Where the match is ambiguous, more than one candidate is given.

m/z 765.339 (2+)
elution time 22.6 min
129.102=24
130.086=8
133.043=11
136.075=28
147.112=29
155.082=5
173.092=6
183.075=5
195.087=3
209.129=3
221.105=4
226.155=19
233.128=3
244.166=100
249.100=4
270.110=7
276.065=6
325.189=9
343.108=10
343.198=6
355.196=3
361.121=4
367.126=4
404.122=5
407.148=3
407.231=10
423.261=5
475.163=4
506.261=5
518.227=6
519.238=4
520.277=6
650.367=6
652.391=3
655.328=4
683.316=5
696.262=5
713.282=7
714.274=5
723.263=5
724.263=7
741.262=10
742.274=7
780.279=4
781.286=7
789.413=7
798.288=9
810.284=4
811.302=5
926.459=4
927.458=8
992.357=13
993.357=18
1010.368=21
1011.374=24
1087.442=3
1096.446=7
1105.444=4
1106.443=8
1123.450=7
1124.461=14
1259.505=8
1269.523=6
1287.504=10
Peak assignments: {"y1 +K": 147.112, "y2 +P": 244.166, "y3 +Y": 407.231, "y7": 789.413, "y8 +H": 926.459, "b3 +EAC(cam)": 361.121, "b6 +DQH": 741.262, "b7 +G": 798.288, "b9 +PD": 1010.368, "b10 +I": 1123.450, "y1-H2O": 129.102, "y1-NH3": 130.086, "y2-H2O": 226.155, "b2-H2O": 183.075, "b3-H2O": 343.108, "b6-H2O": 723.263, "b7-H2O": 780.279, "b9-H2O": 992.357, "b10-H2O": 1105.444, "b10-NH3": 1106.443, "a2": 173.092, "internal GP": 155.082, "internal HG": 195.087, "internal GPD": 270.110, "internal C(cam)D": 276.065, "internal C(cam)DQ": 404.122, "internal AC(cam)DQ": 475.163, "imm. C(cam)": 133.043, "imm. Y": 136.075, "b9 13C": 1011.374}
Suggested sequence: EAC(cam)DQHGPDIYPK (near certain)
Chemical formula: C65H96N18O23S | Calculated monoisotopic mass: 1528.6616 Da | Cleavages seen: 8 of 12 | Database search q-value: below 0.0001 | Species: Mus musculus

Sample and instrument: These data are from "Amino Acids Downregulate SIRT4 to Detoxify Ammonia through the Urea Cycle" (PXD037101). The sample originates from Mus musculus. Sample conditions: material: liver; extract: carbamyl-lysine peptide immunoenrichment. The enzyme used for digestion was trypsin. Run on Orbitrap Fusion Lumos, fragmented with HCD.